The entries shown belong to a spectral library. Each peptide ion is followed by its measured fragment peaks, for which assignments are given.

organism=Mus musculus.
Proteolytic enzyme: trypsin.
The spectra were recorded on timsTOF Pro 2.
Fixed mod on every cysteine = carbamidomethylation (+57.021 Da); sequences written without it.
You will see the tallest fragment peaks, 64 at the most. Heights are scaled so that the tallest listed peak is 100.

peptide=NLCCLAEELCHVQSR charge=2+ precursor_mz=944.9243
1) 262.154/34 = y2
2) 321.068/28 = CC internal
3) 346.161/17
4) 371.136/22 = b3-NH3
5) 378.191/17
6) 388.168/27 = b3
7) 390.206/46 = y3
8) 406.170/16
9) 410.238/19
10) 412.253/15
11) 423.129/17
12) 428.213/13
13) 434.150/24 = LCC internal
14) 440.148/16
15) 457.179/28
16) 475.284/13
17) 486.221/16
18) 488.219/13
19) 548.194/18 = b4
20) 570.269/36 = y9-H2O(2+)
21) 591.237/19
22) 604.230/16
23) 615.285/13
24) 620.314/15
25) 626.337/62 = y5
26) 626.434/14
27) 655.312/20
28) 658.211/13
29) 661.279/27 = b5
30) 701.850/18
31) 732.315/32 = b6
32) 751.350/42 = y12(2+)
33) 786.369/49 = y6
34) 805.401/16
35) 831.359/100 = y13(2+)
36) 844.361/15
37) 861.359/16 = b7
38) 863.931/14
39) 870.947/17
40) 887.902/22 = y14(2+)
41) 892.890/21
42) 899.449/57 = y7
43) 913.872/17
44) 931.371/20
45) 935.912/17 = precursor-H2O(2+)
46) 935.933/29
47) 936.417/54 = precursor-NH3(2+)
48) 936.900/31
49) 936.928/72
50) 937.907/36
51) 946.924/43
52) 946.957/45
53) 987.487/14
54) 1028.496/69 = y8
55) 1056.492/27
56) 1105.483/17
57) 1157.534/60 = y9
58) 1157.568/16
59) 1228.541/13
60) 1228.577/83 = y10
61) 1311.663/24
62) 1343.657/22
63) 1442.672/15
64) 1501.679/28 = y12
Confidence: 0.99

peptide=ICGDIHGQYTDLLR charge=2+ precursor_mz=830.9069
1) 240.128/10
2) 251.149/14 = IH internal
3) 274.122/27 = b2
4) 287.153/10
5) 288.195/10
6) 292.124/12
7) 331.139/10 = b3
8) 332.205/11
9) 333.085/54 = CGD internal
10) 348.167/9
11) 360.191/10
12) 364.128/9
13) 399.238/9
14) 401.286/21 = y3
15) 411.176/10
16) 418.170/12
17) 440.210/9
18) 446.167/51 = b4
19) 447.181/11
20) 449.208/10
21) 531.256/12 = a5
22) 532.274/9
23) 550.746/9
24) 551.783/31 = y9(2+)
25) 553.250/11
26) 555.230/12
27) 559.252/29 = b5
28) 571.854/11
29) 597.128/9
30) 608.322/10 = y10(2+)
31) 608.825/16
32) 631.266/19
33) 634.314/14
34) 638.312/9
35) 651.342/9
36) 665.843/12 = y11(2+)
37) 669.317/9
38) 687.806/10
39) 694.348/25 = y12(2+)
40) 695.823/9
41) 696.305/16 = b6
42) 715.379/9
43) 722.366/9
44) 751.366/11
45) 753.328/13 = b7
46) 753.365/21
47) 754.333/18
48) 774.375/15 = y13(2+)
49) 774.865/69
50) 780.421/32 = y6
51) 785.407/9
52) 794.337/13
53) 811.876/10
54) 822.403/26 = precursor-NH3(2+)
55) 833.398/12
56) 867.391/10
57) 881.382/12 = b8
58) 908.481/24 = y7
59) 965.503/100 = y8
60) 1004.456/22
61) 1100.488/17
62) 1102.568/47 = y9
63) 1189.579/11
64) 1215.645/9 = y10
Confidence: 0.99

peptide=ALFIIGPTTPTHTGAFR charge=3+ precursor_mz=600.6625
1) 233.165/23
2) 238.117/13
3) 256.125/9
4) 295.135/10
5) 304.125/17
6) 314.185/9 = b3-H2O
7) 332.195/31 = b3
8) 336.169/13 = y6-NH3(2+)
9) 357.179/8 = GPTT internal
10) 374.674/10
11) 393.223/15 = y3
12) 399.272/12
13) 443.729/13 = y8(2+)
14) 444.233/14 = y8(2+) 13C
15) 445.276/9
16) 445.286/8 = b4
17) 448.198/9
18) 449.235/9
19) 486.255/11
20) 545.317/8
21) 551.291/12 = y5
22) 555.337/10
23) 587.392/9
24) 588.270/8
25) 593.313/12 = y11(2+)
26) 594.303/12
27) 612.804/8 = y12-H2O(2+)
28) 613.303/9 = y12-NH3(2+)
29) 614.223/9
30) 621.820/9 = y12(2+)
31) 621.852/14
32) 622.320/35
33) 623.341/9
34) 653.401/9
35) 675.331/8
36) 678.858/31
37) 679.351/13
38) 688.346/19 = y6
39) 689.372/8
40) 690.360/8
41) 701.896/9
42) 716.428/9
43) 759.390/11
44) 777.392/10
45) 779.418/11
46) 789.401/8 = y7
47) 796.357/8
48) 825.382/9
49) 860.316/10
50) 876.443/9
51) 886.458/100 = y8
52) 892.490/7
53) 893.435/14
54) 913.534/10
55) 943.480/12
56) 987.502/11 = y9
57) 990.448/8
58) 1088.534/10 = y10
59) 1167.596/9 = y11-H2O
60) 1186.600/9
61) 1230.622/8
62) 1242.642/9 = y12
63) 1307.579/8
64) 1370.740/11
Confidence: 0.99

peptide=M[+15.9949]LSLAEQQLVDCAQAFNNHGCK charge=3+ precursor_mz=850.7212
1) 233.129/30 = a2
2) 261.123/46 = b2
3) 307.140/10 = y2
4) 330.147/29 = b3-H2O
5) 348.160/23 = b3
6) 358.198/12
7) 443.228/14 = b4-H2O
8) 461.241/27 = b4
9) 504.287/10 = a5
10) 514.273/12 = b5-H2O
11) 532.280/16 = b5
12) 554.298/11
13) 570.284/13
14) 615.271/17 = y5
15) 653.767/12 = y11(2+)
16) 661.323/13 = b6
17) 662.321/18
18) 667.823/9
19) 702.354/12
20) 711.286/13 = y12(2+)
21) 711.786/15 = y12(2+) 13C
22) 712.289/18 = y6-NH3
23) 729.306/20 = y6
24) 770.405/16
25) 789.382/11 = b7
26) 817.361/20 = y14(2+)
27) 823.715/12
28) 829.385/18 = precursor-CH4SO(3+)
29) 830.377/10
30) 845.055/9 = precursor-NH3(3+)
31) 845.380/22
32) 853.917/24
33) 855.429/13
34) 867.461/10
35) 868.465/11
36) 872.887/21 = y15-NH3(2+)
37) 876.377/38 = y7
38) 881.394/12 = y15(2+)
39) 906.419/11
40) 917.428/18 = b8
41) 932.467/22
42) 936.913/24 = y16-NH3(2+)
43) 945.421/17 = y16(2+)
44) 947.414/47 = y8
45) 980.557/19
46) 1001.437/16 = y17-NH3(2+)
47) 1003.503/23
48) 1009.938/23 = y17(2+)
49) 1030.525/14 = b9
50) 1045.460/54 = y18(2+)
51) 1075.461/21 = y9
52) 1079.620/11
53) 1084.603/10
54) 1090.526/26
55) 1102.005/22 = y19(2+)
56) 1102.503/36 = y19(2+) 13C
57) 1137.508/9
58) 1145.524/39 = y20(2+)
59) 1146.519/84 = y10
60) 1203.060/11
61) 1275.610/10
62) 1307.538/9
63) 1334.652/100
64) 1421.571/26 = y12
Confidence: 0.99

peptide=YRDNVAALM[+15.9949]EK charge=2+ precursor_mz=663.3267
1) 258.145/5 = y2-H2O
2) 315.126/4
3) 320.166/10 = b2
4) 333.170/4
5) 341.163/6
6) 342.206/6
7) 343.121/5
8) 359.186/10
9) 362.652/7
10) 373.133/4
11) 402.200/5
12) 402.721/4
13) 418.240/4
14) 419.255/4
15) 423.185/7 = y3
16) 444.698/5
17) 472.272/7 = y4-CH4SO
18) 515.185/7
19) 521.247/8 = a4
20) 523.246/6
21) 523.256/5
22) 531.765/4
23) 536.272/6 = y4
24) 549.234/6 = b4
25) 570.755/4
26) 586.255/6
27) 589.785/7
28) 596.289/5
29) 614.290/5
30) 620.322/6
31) 622.814/5
32) 623.828/4
33) 630.326/7
34) 631.326/100 = precursor-CH4SO(2+)
35) 638.284/4
36) 648.316/4 = b5
37) 649.311/11
38) 654.327/4 = precursor-H2O(2+)
39) 655.320/14
40) 678.345/7 = y6
41) 720.348/12
42) 730.387/14
43) 762.383/10 = a7
44) 778.411/5
45) 780.337/4
46) 790.382/49 = b7
47) 844.431/5
48) 845.407/5
49) 875.468/12 = a8
50) 903.469/35 = b8
51) 905.468/8
52) 942.481/4 = y9-CH4SO
53) 943.485/5 = y9-CH4SO 13C
54) 958.504/9
55) 959.477/5
56) 959.518/9
57) 974.450/7
58) 986.511/11
59) 1050.496/19 = b9
60) 1088.555/7
61) 1099.508/4
62) 1102.512/4
63) 1115.546/16 = b10-CH4SO
64) 1179.552/5 = b10
Confidence: 0.99

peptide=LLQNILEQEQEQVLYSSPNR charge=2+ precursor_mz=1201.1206
1) 281.105/70
2) 283.144/66
3) 386.214/47 = y3
4) 432.986/6
5) 453.255/68
6) 462.195/28
7) 473.249/86 = y4
8) 474.238/43
9) 499.299/62
10) 561.275/86
11) 562.211/47
12) 565.337/56 = b5-NH3
13) 567.371/15
14) 582.358/60 = b5
15) 598.317/51
16) 610.296/19
17) 678.428/35 = b6-NH3
18) 695.429/12
19) 695.453/62 = b6
20) 712.405/42
21) 723.339/70 = y6
22) 723.352/30
23) 772.396/52
24) 788.428/100
25) 795.336/14
26) 824.473/76 = b7
27) 826.481/23
28) 836.415/53 = y7
29) 839.938/46
30) 863.769/41
31) 953.863/47
32) 955.517/32
33) 982.023/62
34) 1015.557/52
35) 1055.620/56
36) 1056.669/26
37) 1058.646/41
38) 1064.581/25 = b9-NH3
39) 1079.531/57 = y18-NH3(2+)
40) 1081.591/15 = b9
41) 1088.535/30
42) 1099.502/57
43) 1099.596/79
44) 1139.038/33
45) 1150.049/55
46) 1192.046/47
47) 1192.602/90 = y10
48) 1192.622/40 = b10-NH3
49) 1193.590/24
50) 1194.123/47
51) 1202.953/35
52) 1205.576/30
53) 1210.561/49
54) 1264.567/38
55) 1292.553/6
56) 1310.709/70
57) 1312.766/6
58) 1313.650/37
59) 1320.661/45 = y11
60) 1449.707/28 = y12
61) 1491.768/32
62) 1532.728/15
63) 1599.443/25
64) 1679.947/18
Confidence: 0.99